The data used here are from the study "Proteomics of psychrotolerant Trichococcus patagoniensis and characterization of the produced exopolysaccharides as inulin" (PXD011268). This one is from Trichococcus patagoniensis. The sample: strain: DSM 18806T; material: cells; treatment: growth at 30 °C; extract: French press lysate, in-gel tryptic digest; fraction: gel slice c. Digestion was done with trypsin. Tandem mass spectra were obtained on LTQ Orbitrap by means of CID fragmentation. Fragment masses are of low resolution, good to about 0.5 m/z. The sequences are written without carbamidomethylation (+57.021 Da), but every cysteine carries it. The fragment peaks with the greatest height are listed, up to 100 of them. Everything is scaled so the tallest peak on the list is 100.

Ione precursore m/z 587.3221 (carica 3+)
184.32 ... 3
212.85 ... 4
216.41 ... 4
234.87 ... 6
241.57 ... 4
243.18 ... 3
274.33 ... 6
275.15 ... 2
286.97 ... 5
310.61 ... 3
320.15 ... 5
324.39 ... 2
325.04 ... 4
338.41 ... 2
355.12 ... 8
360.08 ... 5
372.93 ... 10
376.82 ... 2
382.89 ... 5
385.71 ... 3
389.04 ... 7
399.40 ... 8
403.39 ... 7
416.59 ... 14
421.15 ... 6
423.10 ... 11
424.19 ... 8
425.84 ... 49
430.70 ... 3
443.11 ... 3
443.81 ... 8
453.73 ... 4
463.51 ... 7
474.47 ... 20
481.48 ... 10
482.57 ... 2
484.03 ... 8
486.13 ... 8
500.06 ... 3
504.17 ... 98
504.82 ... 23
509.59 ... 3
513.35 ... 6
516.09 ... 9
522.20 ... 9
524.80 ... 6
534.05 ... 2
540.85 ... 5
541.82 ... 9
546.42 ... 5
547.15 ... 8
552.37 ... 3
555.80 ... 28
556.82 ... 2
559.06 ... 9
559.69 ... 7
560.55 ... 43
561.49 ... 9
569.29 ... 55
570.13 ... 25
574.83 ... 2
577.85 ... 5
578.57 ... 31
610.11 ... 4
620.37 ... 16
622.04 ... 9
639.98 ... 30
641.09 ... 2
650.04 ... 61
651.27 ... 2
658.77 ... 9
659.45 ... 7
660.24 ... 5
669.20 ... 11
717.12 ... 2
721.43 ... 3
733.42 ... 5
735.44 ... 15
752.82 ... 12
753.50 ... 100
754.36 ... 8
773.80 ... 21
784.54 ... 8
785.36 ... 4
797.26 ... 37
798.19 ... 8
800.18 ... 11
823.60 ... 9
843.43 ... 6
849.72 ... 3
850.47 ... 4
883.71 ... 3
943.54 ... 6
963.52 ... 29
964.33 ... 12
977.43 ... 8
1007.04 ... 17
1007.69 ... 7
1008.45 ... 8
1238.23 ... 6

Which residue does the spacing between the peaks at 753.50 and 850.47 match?
For a gap of 96.97, the match is proline (P), with residue mass 97.05.

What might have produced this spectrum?
1. LGSWPVLPIFQVM(+15.99)EK - confident, 99%

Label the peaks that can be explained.
y6++ = 399.40; b8-H2O++ = 416.59; y3+ = 423.10; b8++ = 425.84; y8++ = 504.17; y4+ = 522.20; b10++ = 555.80; y9++ = 560.55; b6+ = 639.98; b6+ 13C = 641.09; y5+ = 650.04; y11++ = 658.77; b12++ = 669.20; b7+ = 753.50; b7+ 13C = 754.36; y6+ = 797.26; y6+ 13C = 798.19; b8+ = 850.47; b9+ = 963.52; b9+ 13C = 964.33

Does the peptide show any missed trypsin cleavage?
None were missed.

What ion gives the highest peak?
The peak at m/z 753.50 belongs to b7+, i.e. the first 7 residues (LGSWPVL), charge 1+.